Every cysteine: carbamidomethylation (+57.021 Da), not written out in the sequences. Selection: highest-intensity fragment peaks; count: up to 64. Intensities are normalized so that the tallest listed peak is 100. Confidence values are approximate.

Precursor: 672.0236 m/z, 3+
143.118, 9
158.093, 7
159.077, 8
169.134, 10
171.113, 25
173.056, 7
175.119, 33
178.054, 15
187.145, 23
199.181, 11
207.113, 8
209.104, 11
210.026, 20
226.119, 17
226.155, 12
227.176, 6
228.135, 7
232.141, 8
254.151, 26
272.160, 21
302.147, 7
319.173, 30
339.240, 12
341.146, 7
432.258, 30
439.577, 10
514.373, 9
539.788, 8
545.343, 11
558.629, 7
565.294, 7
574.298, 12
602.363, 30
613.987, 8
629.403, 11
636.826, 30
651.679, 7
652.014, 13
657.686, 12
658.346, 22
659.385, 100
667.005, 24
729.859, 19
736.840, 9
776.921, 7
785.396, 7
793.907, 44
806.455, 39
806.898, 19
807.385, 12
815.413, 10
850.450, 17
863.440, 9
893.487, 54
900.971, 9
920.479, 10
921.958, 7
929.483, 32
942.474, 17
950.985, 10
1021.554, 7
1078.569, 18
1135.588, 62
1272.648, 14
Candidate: IGTIK[Carbamyl]DAHGGQSFGGLISGR (90%)
PTMs: carbamylation on K5; Error: +4.9 ppm; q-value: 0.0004; Organism: Candidatus Nitrospira; Measured neutral mass: 2013.049 Da
Fragment ions: 143.118 -> a2; 158.093 -> y1-NH3; 159.077 -> internal-GT; 171.113 -> b2; 175.119 -> y1; 199.181 -> internal-LI-CO; 209.104 -> internal-AH; 227.176 -> internal-LI; 228.135 -> internal-GGL; 232.141 -> y2; 254.151 -> b3-H2O; 272.160 -> b3; 302.147 -> y3-NH3; 319.173 -> y3; 432.258 -> y4; 539.788 -> y11^2; 545.343 -> y5; 602.363 -> y6; 636.826 -> y13^2; 659.385 -> y7; 729.859 -> y15^2; 806.455 -> y8; 806.898 -> y16-NH3^2; 815.413 -> y16^2; 863.440 -> y17-NH3^2; 893.487 -> y9; 920.479 -> b19^2; 942.474 -> y19-NH3^2; 950.985 -> y19^2; 1021.554 -> y10; 1078.569 -> y11; 1135.588 -> y12; 1272.648 -> y13

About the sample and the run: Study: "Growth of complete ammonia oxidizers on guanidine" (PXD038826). The sample analysed here came from Candidatus Nitrospira inopinata. Proteomics of the comammox bacterium Nitrospira inopinata grown on guanidine or ammonium as sole substrate. The design compares protein expression between the two substrate treatments, with replicate cultures. The sample was digested using trypsin. The fragmentation method was HCD, and the measurements were made on Q Exactive HF.